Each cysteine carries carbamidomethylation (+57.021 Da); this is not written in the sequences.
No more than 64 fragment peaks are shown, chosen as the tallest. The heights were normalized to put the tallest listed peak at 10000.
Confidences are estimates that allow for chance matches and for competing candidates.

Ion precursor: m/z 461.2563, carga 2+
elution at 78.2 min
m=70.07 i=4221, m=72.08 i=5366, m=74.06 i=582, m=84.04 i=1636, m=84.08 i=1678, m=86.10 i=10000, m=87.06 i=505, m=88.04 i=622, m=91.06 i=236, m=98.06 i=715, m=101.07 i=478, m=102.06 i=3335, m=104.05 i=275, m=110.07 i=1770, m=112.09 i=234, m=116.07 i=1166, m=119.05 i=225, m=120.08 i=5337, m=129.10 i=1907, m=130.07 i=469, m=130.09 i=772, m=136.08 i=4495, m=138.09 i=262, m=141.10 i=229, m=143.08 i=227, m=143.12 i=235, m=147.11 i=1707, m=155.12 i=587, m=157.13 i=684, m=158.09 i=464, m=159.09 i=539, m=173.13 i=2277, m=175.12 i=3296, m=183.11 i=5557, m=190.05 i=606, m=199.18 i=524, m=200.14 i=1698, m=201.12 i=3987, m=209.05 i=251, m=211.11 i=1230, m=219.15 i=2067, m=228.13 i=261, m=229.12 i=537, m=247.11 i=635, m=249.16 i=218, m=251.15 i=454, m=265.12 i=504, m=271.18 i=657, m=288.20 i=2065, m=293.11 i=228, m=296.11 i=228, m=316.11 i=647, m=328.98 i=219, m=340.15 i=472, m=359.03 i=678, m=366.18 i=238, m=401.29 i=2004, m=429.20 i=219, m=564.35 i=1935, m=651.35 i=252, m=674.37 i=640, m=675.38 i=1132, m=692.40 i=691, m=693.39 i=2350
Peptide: EVEYLLR (99%)
Formula: C42H68N10O13
Calculated mass: 920.4967 Da
Cleavages seen: 5 of 6
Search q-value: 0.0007
Precursor neutral mass: 920.498 Da
Order not fixed by the main ion series: E1-V2
Matched peaks: 175.12 is y1; 288.20 is y2; 401.29 is y3; 564.35 is y4; 693.39 is y5; 229.12 is b2; 158.09 is y1-NH3; 271.18 is y2-NH3; 675.38 is y5-H2O; 211.11 is b2-H2O; 340.15 is b3-H2O; 102.06 is a1; 201.12 is a2; 265.12 is int EY-CO; 293.11 is int EY; 72.08 is Imm-V; 84.04 is Imm-E-H2O; 86.10 is Imm-L/I; 112.09 is Imm-R-NH3; 136.08 is Imm-Y

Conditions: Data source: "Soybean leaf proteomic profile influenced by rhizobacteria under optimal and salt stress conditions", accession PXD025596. Sample organism: Glycine max. Recorded for this sample: material: leaf; setting: growth chamber, vermiculite; time: 28 days after planting. Digestion: trypsin. Instrument: Q Exactive HF.